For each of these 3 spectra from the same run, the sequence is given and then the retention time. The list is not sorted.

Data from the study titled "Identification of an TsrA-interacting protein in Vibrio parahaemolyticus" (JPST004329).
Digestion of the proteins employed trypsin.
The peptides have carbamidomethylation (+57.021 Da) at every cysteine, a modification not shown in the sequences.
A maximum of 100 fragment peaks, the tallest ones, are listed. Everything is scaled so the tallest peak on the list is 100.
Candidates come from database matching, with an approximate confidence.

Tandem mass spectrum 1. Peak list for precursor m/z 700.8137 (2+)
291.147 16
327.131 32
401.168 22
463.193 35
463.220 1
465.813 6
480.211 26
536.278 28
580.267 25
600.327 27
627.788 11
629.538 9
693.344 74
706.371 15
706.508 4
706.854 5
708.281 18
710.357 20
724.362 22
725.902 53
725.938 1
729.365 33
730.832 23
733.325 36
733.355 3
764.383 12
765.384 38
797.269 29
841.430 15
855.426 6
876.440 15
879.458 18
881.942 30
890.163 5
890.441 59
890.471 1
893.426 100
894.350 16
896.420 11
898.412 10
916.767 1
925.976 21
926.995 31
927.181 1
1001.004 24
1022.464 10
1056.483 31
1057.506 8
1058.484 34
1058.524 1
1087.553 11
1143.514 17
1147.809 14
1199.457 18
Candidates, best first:
1. EGASYEAICAAMK | 0.99
Labelled peaks: y5 = 580.267, y6 +I = 693.344, y7 +A = 764.383, y8 +E = 893.426, y9 +Y = 1056.483, y10 +S = 1143.514, b7 = 708.281, y12-NH3 2+ = 627.788, b4-H2O = 327.131
Recorded at 13.5 min

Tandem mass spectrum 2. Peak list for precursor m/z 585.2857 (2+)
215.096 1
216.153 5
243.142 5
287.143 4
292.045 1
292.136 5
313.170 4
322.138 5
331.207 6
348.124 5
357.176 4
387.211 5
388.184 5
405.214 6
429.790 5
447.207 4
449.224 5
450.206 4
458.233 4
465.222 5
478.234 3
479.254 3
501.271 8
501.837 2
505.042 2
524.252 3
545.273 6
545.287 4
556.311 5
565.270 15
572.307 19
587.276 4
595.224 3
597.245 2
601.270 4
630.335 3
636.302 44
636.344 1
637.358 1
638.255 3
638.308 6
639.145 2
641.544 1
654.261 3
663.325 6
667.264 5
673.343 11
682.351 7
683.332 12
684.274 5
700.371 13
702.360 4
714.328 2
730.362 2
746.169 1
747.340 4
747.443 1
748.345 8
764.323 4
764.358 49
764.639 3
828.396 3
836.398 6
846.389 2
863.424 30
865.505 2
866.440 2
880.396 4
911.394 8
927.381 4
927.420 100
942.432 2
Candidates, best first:
1. EIYQASM[+15.9949]SPK | 0.98
Labelled peaks: y4 = 478.234, y5 +S = 565.270, y6 +A = 636.302, y7 +Q = 764.358, y8 +Y = 927.420, y5-CH4SO = 501.271, y6-CH4SO = 572.307, y7-NH3 = 747.340, y8-CH4SO = 863.424, b3-H2O = 388.184, b5-H2O = 587.276, internal IYQ = 405.214
Recorded at 8.2 min

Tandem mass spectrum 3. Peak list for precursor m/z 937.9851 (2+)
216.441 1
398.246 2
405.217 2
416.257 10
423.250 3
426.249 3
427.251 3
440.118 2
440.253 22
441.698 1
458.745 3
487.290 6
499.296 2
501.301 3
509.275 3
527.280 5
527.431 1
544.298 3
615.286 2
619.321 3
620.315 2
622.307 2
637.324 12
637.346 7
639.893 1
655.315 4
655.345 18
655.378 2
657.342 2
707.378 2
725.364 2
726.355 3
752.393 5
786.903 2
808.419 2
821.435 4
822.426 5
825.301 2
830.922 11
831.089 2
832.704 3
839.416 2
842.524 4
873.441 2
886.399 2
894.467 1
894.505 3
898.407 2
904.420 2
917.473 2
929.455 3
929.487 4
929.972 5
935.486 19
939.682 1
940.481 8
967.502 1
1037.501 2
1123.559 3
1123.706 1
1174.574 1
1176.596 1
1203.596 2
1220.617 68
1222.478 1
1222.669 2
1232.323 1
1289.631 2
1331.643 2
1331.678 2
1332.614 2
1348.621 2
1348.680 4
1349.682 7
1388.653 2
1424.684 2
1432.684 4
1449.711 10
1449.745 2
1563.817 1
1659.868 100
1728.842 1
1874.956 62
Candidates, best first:
1. SQPLTQPSTPSYTAPATK | 0.99
Labelled peaks: y4 = 416.257, y5 +A = 487.290, y9 = 935.486, y11 +ST = 1123.559, y12 +P = 1220.617, y13 +Q = 1348.680, y14 +T = 1449.711, y14 2+ = 725.364, y16 +PL = 1659.868, y17 2+ +Q = 894.467, b5 = 527.280, b6 +Q = 655.345, b7 +P = 752.393, b8 +S = 839.416, b9 +T = 940.481, b13 = 1388.653, b17 = 1728.842, y4-H2O = 398.246, y9-H2O = 917.473, y12-NH3 = 1203.596, y13-NH3 = 1331.643, y14-NH3 = 1432.684, y16-H2O 2+ = 821.435, b5-H2O = 509.275, b6-H2O = 637.324, p-NH3 2+ = 929.455, p = 1874.956, internal QPLT = 440.253
Recorded at 11.3 min